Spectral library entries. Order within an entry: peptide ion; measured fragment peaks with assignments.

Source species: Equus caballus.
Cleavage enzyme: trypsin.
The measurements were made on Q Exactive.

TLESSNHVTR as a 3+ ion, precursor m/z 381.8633
101.071	0.20
102.055	0.17 Imm-E
110.071	0.36 Imm-H
126.055	0.04
129.102	0.06
142.122	0.10
143.118	0.12
158.092	0.08 y_1-NH3
171.076	0.09
175.119	0.18 y_1
187.144	1.00 a_2
189.087	0.07
201.123	0.06 int(VT)
215.139	0.14 b_2
256.650	0.16 y_4²⁺
276.167	0.20 y_2
296.645	0.11
348.674	0.08 y_6-NH3²⁺
375.235	0.24 y_3
400.703	0.07 y_7²⁺
456.219	0.06 y_8-H2O²⁺
492.185	0.06
512.294	0.17 y_4
537.204	0.04
626.336	0.07 y_5
650.288	0.09
713.368	0.08 y_6
800.399	0.10 y_7
Estimated confidence: 99%

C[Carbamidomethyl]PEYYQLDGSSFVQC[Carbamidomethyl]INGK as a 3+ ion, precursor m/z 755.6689
101.071	0.21 Imm-Q
103.055	0.08
120.081	1.00 Imm-F
129.066	0.11
129.102	0.19 y_1-H2O
133.043	0.11 a_1
136.076	0.46 Imm-Y
147.113	0.09 y_1
181.097	0.07
197.128	0.07
199.108	0.08 int(PE-CO)
204.134	0.25 y_2
207.113	0.14 int(SF-CO)
219.149	0.10
227.103	0.11 int(PE)
228.134	0.12 int(VQ)
229.118	0.10 int(LD)
235.107	0.08 int(SF)
246.127	0.13
258.091	0.13 b_2
272.070	0.09
289.096	0.10 int(QC[Carbamidomethyl])
301.150	0.16 y_3-NH3
318.177	0.36 y_3
387.133	0.39 b_3
388.165	0.14 int(VQC[Carbamidomethyl])
390.166	0.14 int(PEY)
431.261	0.15 y_4
443.286	0.12
522.202	0.10 a_4
550.197	0.33 b_4
591.292	0.25 y_5
685.257	0.08
701.340	0.09
702.324	0.20 y_6-NH3
713.260	0.25 b_5
719.350	0.20 y_6
730.285	0.13
818.418	0.22 y_7
841.318	0.26 b_6
Estimated confidence: 99%

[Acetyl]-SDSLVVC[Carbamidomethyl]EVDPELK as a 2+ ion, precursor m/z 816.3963
110.072	0.15
120.081	0.44
129.102	0.36 y_1-H2O
130.086	0.13 y_1-NH3
136.076	0.34
147.113	0.13 y_1
171.113	0.07
175.119	0.09
185.056	0.21
199.108	0.13 int(PE-CO)
201.123	0.07 int(SL)
227.066	0.21 b_2-H2O
227.102	0.38 int(PE)
243.116	0.12
245.076	0.12 b_2
260.197	0.26 y_2
304.113	0.17 a_3
314.098	1.00 b_3-H2O
332.109	0.58 b_3
340.186	0.15 int(PEL)
389.149	0.12 int(VC[Carbamidomethyl]E)
399.187	0.19
427.182	0.54 b_4-H2O
445.193	0.26 b_4
452.266	0.15
486.292	0.85 y_4
504.178	0.08 int(C[Carbamidomethyl]EVD)
544.259	0.13 b_5
989.460	0.12 y_8
1088.526	0.13 y_9
1187.598	0.10 y_10
Estimated confidence: 99%